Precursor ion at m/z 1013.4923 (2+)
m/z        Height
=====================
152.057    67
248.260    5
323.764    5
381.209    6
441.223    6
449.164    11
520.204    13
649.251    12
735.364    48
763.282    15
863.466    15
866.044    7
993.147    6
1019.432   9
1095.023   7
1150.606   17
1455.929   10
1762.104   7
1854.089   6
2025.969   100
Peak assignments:
  381.209 y3 +YAK
  735.364 y6 +PEQ
  863.466 y7 +K
  1150.606 y10 +STV
  449.164 b4
  520.204 b5 +A
  649.251 b6 +E
  763.282 b7 +N
  2025.969 precursor
Peptide call: (+26.02)-YGSDAENISTVKPEQYAK 0.40
Precursor neutral mass: 2024.970 Da

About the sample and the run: Taxonomy: Caenorhabditis elegans. The sample: material: whole worm lysate, RNA bait pulldown; time: gravid adult; medium: NGM plates with E. coli HB101. Digestion was done with trypsin. Run on Q Exactive. Fragment m/z values are singly charged equivalents where a charge could be assigned, and as recorded otherwise.